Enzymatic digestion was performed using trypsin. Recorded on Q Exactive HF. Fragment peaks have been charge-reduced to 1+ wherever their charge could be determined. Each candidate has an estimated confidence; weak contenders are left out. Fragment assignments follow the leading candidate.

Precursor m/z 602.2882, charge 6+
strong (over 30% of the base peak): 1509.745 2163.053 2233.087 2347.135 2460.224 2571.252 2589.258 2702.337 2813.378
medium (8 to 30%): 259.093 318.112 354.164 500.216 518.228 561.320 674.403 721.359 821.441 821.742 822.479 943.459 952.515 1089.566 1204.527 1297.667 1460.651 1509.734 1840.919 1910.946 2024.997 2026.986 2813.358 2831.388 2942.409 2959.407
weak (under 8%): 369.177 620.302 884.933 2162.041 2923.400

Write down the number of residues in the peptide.
31 amino acid residues.

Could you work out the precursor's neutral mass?
By the relation M = (m/z − 1.00728) × 6, M is 3607.686 Da.

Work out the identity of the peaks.
2589.26 [y22]; 2460.22 [y21]; 2347.14 [y20]; 1509.75 [y12]; 2571.25 [y22-H2O]; 2702.34 [y23]; 2233.09 [y19]; 2813.38 [y24-H2O]; 1089.57 [y8]; 518.23 [b5]; 1297.67 [y10]; 2831.39 [y24]; 952.52 [y7]; 2025.00 [y17]; 2942.41 [y25-H2O]; 500.22 [b5-H2O]; 1910.95 [y16]; 674.40 [y5]; 318.11 [internal MDA]; 561.32 [y4]; 721.36 [y18^3]; 259.09 [internal EE]; 884.93 [y14^2]; 2162.04 [y18]

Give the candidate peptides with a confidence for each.
SLMDAMEELELNAHNAAMKPDHAHMFLC[+57.0215]ILR
Confidence in the match: 99%
Other contenders: none

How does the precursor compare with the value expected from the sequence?
With a calculated m/z of 602.2884, the error comes to -0.3 ppm.

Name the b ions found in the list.
b5.